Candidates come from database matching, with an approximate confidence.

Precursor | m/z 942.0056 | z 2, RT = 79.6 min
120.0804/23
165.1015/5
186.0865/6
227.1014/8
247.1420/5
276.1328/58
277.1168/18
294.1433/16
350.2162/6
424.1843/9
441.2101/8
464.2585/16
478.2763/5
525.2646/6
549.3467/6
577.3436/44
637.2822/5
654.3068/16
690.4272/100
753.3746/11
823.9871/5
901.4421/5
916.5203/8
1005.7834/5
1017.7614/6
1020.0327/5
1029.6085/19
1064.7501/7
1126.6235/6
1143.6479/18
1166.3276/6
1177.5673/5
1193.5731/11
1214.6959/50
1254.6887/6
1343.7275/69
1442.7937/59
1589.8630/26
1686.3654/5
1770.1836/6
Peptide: LVHNIIPEINAEVFQF (confident)
PTMs: none
Calculated mass: 1881.9989 Da
Mass error: -1.2 ppm
Backbone bonds with an ion: 10 of 15
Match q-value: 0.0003
From protein: Leucine-rich repeats and immunoglobulin-like domains protein 2 (LRIG2, E1BIT3)
Residues: 139-154
Protein's organism: Bos taurus
Fragment matches: 294.1433 = y2, 441.2101 = y3, 1193.5731 = y10, 350.2162 = b3, 464.2585 = b4, 577.3436 = b5, 690.4272 = b6, 916.5203 = b8, 1029.6085 = b9, 1143.6479 = b10, 1343.7275 = b12, 1442.7937 = b13, 1589.8630 = b14, 276.1328 = y2-18, 277.1168 = y2-17, 424.1843 = y3-17, 1126.6235 = b10-17, 549.3467 = a5, 186.0865 = internal NA, 227.1014 = internal PE, 247.1420 = internal VF, 478.2763 = internal HNII, 525.2646 = internal PEINA, 654.3068 = internal PEINAE, 120.0804 = imm F

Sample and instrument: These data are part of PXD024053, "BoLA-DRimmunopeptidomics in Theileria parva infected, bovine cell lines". The biological material was derived from Bos taurus. A protease was not used on the sample before the peptides were measured.